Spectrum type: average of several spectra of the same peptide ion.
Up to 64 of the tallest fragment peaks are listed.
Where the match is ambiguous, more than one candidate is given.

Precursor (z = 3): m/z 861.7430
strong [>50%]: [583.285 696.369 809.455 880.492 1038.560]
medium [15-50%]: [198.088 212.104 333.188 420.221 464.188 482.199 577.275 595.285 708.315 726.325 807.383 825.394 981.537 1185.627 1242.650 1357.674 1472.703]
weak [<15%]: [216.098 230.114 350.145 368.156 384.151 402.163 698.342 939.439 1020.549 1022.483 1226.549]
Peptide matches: {"ETHNLMVGGTADN(deam)GFGTALLYSGTR": "firm, 99%"}
PTMs: deamidation on N13
Formula: C110H171N31O39S
Calculated mass: 2582.2071 Da
Protein's organism: Escherichia coli
Peaks accounted for: 198.088: internal GGT-18 | 212.104: internal GTA-18 | 216.098: internal GGT | 230.114: internal GTA | 333.188: y3 | 350.145: b3-18 | 368.156: b3 | 420.221: y4 | 464.188: b4-18 | 482.199: b4 | 577.275: b5-18 | 583.285: y5 | 595.285: b5 | 696.369: y6 | 708.315: b6-18 | 726.325: b6 | 807.383: b7-18 | 809.455: y7 | 825.394: b7 | 880.492: y8 | 939.439: b9 | 981.537: y9 | 1020.549: y10-18 | 1022.483: b10-18 | 1038.560: y10 | 1185.627: y11 | 1226.549: b12 | 1242.650: y12 | 1357.674: y13 | 1472.703: y14

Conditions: This one is from Escherichia coli. Fragmentation used: HCD.